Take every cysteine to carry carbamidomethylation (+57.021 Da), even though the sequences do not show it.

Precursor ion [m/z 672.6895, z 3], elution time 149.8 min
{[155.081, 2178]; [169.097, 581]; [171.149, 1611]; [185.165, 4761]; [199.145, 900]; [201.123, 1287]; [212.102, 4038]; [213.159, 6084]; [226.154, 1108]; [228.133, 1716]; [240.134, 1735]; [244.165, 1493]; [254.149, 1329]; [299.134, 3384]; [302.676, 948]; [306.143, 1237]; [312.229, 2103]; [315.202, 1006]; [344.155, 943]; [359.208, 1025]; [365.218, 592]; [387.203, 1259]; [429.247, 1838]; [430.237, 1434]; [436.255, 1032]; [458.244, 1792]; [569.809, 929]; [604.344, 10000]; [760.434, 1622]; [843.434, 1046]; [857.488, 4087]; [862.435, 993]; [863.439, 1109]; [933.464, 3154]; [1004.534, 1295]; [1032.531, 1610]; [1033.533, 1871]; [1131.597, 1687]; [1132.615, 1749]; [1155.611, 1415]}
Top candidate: AGSGALTFGVPNSPGVPAAFAK
Chance of being right: 90%
Modified residues: none
Mass error: -0.5 ppm
Share of listed intensity explained: 42%
Bond coverage: 8 of 21
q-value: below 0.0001
Organism: Pseudomonas aeruginosa
Neutral mass: 2015.047 Da
Residues whose order the peaks leave open: A1-A5, L6-V10, P11-S13, G15-V16, F20-K22
Peak labels: 365.218 is y3, 436.255 is y4, 254.149 is y5 2+, 604.344 is y6, 302.676 is y6 2+, 760.434 is y8, 857.488 is y9, 429.247 is y9 2+, 1155.611 is y12, 344.155 is b5, 201.123 is y2-NH3, 843.434 is b10-H2O, 240.134 is internal-PAA, 299.134 is internal-PNS, 306.143 is internal-TFG, 387.203 is internal-PAAF
Probably mixed in: LVVVADFAVDAPK (2+, m/z 672.38): 213.159 is b2, 244.165 is y2, 312.229 is b3, 315.202 is y3, 862.435 is y8, 933.464 is y9, 1032.531 is y10, 1131.597 is y11

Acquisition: The sample under study is from Pseudomonas aeruginosa PAO1. The protease used was trypsin. Source instrument: Q Exactive.